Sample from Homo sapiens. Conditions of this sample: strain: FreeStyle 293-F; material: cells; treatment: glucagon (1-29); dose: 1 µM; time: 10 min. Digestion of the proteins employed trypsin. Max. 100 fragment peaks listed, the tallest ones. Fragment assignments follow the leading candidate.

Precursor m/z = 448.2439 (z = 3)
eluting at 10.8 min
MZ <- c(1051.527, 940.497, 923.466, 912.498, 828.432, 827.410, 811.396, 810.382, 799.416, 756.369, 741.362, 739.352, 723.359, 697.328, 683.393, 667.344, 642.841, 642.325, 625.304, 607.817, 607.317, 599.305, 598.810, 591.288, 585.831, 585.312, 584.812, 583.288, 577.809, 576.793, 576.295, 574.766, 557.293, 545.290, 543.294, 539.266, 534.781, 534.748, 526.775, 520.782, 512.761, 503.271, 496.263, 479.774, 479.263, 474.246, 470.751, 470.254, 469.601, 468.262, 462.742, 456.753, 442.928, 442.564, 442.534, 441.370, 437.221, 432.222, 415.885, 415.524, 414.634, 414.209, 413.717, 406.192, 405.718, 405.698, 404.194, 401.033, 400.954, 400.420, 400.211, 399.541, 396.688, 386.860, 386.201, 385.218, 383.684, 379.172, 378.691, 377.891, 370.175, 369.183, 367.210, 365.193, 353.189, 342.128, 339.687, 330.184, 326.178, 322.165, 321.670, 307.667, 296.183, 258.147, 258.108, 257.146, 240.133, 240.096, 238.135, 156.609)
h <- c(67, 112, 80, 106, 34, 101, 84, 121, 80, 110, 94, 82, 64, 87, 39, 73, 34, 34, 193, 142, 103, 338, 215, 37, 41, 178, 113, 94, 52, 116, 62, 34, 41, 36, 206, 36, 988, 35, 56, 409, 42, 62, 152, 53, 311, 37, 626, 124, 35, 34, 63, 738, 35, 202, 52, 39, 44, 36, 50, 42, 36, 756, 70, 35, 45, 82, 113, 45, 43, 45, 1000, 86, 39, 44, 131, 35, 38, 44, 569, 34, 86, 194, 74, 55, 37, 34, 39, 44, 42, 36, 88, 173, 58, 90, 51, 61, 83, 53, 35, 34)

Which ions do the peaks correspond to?
| m/z | ion |
|---|---|
| 257.146 | b4++ |
| 258.147 | y2-NH3 |
| 296.183 | b2-NH3 |
| 321.670 | b5++ |
| 370.175 | b6-NH3++ |
| 378.691 | b6++ |
| 385.218 | y3-H2O |
| 386.201 | y3-NH3 |
| 405.698 | b7-NH3++ |
| 414.209 | b7++ |
| 442.564 | precursor-NH3+++ |
| 470.751 | b8++ |
| 496.263 | b4-NH3 |
| 534.781 | b9++ |
| 584.812 | y10-H2O++ |
| 598.810 | b10++ |
| 625.304 | b5-NH3 |
| 642.325 | b5 |
| 739.352 | b6-NH3 |
| 756.369 | b6 |
| 799.416 | a7 |
| 810.382 | b7-NH3 |
| 827.410 | b7 |
| 912.498 | a8 |
| 923.466 | b8-NH3 |
| 940.497 | b8 |
| 1051.527 | b9-NH3 |

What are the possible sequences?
{"RRAEENALQQK": "99%"}